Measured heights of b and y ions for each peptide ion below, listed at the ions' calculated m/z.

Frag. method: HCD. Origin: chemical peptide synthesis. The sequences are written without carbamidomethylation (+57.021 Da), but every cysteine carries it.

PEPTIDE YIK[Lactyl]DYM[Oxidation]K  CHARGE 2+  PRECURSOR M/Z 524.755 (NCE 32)
[
1. 147.11   165 y1
2. 277.15   197 b2
3. 294.15   197 y2
4. 386.68   74 y5^2+
5. 443.22   239 y6^2+
6. 457.21   184 y3
7. 477.27   75 b3
8. 572.24   215 y4
9. 592.30   165 b4
10. 755.36   36 b5
11. 772.35   999 y5
12. 885.44   171 y6
13. 902.40   18 b6
]

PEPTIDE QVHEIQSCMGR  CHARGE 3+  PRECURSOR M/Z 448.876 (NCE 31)
[
1. 175.12   292 y1
2. 182.09   15 y3^2+
3. 228.13   20 b2
4. 232.14   389 y2
5. 247.62   20 b4^2+
6. 262.11   14 y4^2+
7. 304.16   84 b5^2+
8. 305.63   53 y5^2+
9. 363.18   626 y3
10. 365.19   65 b3
11. 368.19   65 b6^2+
12. 369.65   9 y6^2+
13. 426.20   28 y7^2+
14. 494.24   187 b4
15. 523.21   462 y4
16. 559.25   43 y9^2+
17. 607.32   525 b5
18. 610.24   999 y5
19. 735.38   64 b6
20. 738.30   189 y6
21. 822.41   17 b7
22. 851.39   17 y7
23. 980.43   42 y8
]

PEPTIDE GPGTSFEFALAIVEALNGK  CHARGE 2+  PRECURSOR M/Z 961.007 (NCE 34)
[
1. 147.11   487 y1
2. 155.08   743 b2
3. 204.13   635 y2
4. 212.10   508 b3
5. 313.15   375 b4
6. 318.18   999 y3
7. 400.18   124 b5
8. 431.26   558 y4
9. 502.30   866 y5
10. 631.34   745 y6
11. 676.29   102 b7
12. 730.41   705 y7
13. 843.49   533 y8
14. 894.40   96 b9
15. 914.53   648 y9
16. 1007.48   83 b10
17. 1027.61   465 y10
18. 1078.52   247 b11
19. 1098.65   630 y11
20. 1191.60   195 b12
21. 1245.72   665 y12
22. 1374.76   344 y13
23. 1521.83   304 y14
24. 1608.86   255 y15
]

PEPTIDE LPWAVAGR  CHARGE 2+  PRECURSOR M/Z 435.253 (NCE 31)
[
1. 175.12   83 y1
2. 201.63   1 y4^2+
3. 211.14   132 b2
4. 232.14   14 y2
5. 237.15   1 y5^2+
6. 303.18   60 y3
7. 330.18   26 y6^2+
8. 378.71   999 y7^2+
9. 397.22   22 b3
10. 402.25   163 y4
11. 468.26   24 b4
12. 473.28   434 y5
13. 567.33   2 b5
14. 638.37   1 b6
15. 659.36   399 y6
16. 756.42   174 y7
]

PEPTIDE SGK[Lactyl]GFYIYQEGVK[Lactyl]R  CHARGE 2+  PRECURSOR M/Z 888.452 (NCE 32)
[
1. 145.06   124 b2
2. 175.12   647 y1
3. 345.18   924 b3
4. 375.24   273 y2
5. 402.20   436 b4
6. 474.30   103 y3
7. 531.32   797 y4
8. 549.27   221 b5
9. 558.77   22 b9^2+
10. 623.29   10 b10^2+
11. 660.37   265 y5
12. 701.34   4 b12^2+
13. 712.33   232 b6
14. 716.37   13 y11^2+
15. 788.43   368 y6
16. 801.40   46 b13^2+
17. 816.43   145 y12^2+
18. 825.41   134 b7
19. 951.49   999 y7
20. 988.48   26 b8
21. 1064.57   731 y8
22. 1227.64   921 y9
23. 1245.58   47 b10
24. 1374.71   100 y10
25. 1431.73   682 y11
]

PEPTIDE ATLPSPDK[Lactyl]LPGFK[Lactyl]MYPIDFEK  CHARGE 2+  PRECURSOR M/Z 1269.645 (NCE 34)
[
1. 147.11   73 y1
2. 173.09   52 b2
3. 276.16   72 y2
4. 383.23   19 b4
5. 423.22   196 y3
6. 538.25   229 y4
7. 651.33   37 y5
8. 748.39   999 y6
9. 772.38   21 y12^2+
10. 882.46   45 b8
11. 911.45   277 y7
12. 995.54   26 b9
13. 1042.49   127 y8
14. 1242.61   81 y9
15. 1389.68   33 y10
16. 1446.70   33 y11
17. 1543.75   442 y12
18. 1656.83   36 y13
]

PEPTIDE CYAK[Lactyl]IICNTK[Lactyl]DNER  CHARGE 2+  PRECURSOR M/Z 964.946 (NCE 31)
[
1. 175.12   710 y1
2. 304.16   152 y2
3. 418.20   851 y3
4. 533.23   541 y4
5. 733.35   579 y5
6. 803.40   36 y12^2+
7. 813.37   8 b12^2+
8. 834.40   417 y6
9. 948.44   999 y7
10. 1334.64   10 y10
]

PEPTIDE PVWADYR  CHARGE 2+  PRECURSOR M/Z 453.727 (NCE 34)
[
1. 175.12   406 y1
2. 197.13   186 b2
3. 338.18   999 y2
4. 453.21   238 y3
5. 524.25   109 y4
6. 569.27   20 b5
7. 710.33   615 y5
8. 809.39   217 y6
]

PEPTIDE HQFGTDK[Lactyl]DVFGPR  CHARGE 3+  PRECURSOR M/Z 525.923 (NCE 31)
[
1. 136.59   4 y2^2+
2. 165.10   6 y3^2+
3. 175.12   299 y1
4. 207.10   1 b3^2+
5. 235.61   3 b4^2+
6. 238.63   23 y4^2+
7. 266.12   320 b2
8. 272.17   635 y2
9. 286.13   15 b5^2+
10. 329.19   502 y3
11. 413.19   135 b3
12. 443.71   5 b7^2+
13. 445.74   4 y7^2+
14. 470.21   87 b4
15. 476.26   999 y4
16. 501.22   13 b8^2+
17. 550.75   18 b9^2+
18. 571.26   46 b5
19. 575.33   281 y5
20. 624.29   5 b10^2+
21. 686.29   186 b6
22. 690.36   335 y6
23. 886.41   57 b7
24. 890.47   32 y7
25. 1001.43   240 b8
26. 1005.50   16 y8
27. 1100.50   27 b9
28. 1106.55   3 y9
]

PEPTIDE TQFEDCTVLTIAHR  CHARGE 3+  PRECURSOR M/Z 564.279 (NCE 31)
[
1. 175.12   922 y1
2. 192.11   54 y3^2+
3. 230.11   961 b2
4. 248.65   30 y4^2+
5. 299.18   13 y5^2+
6. 312.18   295 y2
7. 377.18   95 b3
8. 383.21   751 y3
9. 405.25   106 y7^2+
10. 496.30   701 y4
11. 593.31   28 y10^2+
12. 597.35   999 y5
13. 621.25   137 b5
14. 657.83   194 y11^2+
15. 710.43   719 y6
16. 731.36   481 y12^2+
17. 781.28   46 b6
18. 809.50   260 y7
19. 910.55   146 y8
20. 1070.58   86 y9
21. 1314.65   38 y11
]

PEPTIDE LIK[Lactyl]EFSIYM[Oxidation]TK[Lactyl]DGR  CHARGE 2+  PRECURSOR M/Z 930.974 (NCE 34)
[
1. 175.12   999 y1
2. 227.18   141 b2
3. 232.14   517 y2
4. 427.29   251 b3
5. 648.33   229 y5
6. 795.37   178 y6
7. 958.43   348 y7
8. 1071.51   133 y8
9. 1158.55   222 y9
10. 1305.61   247 y10
]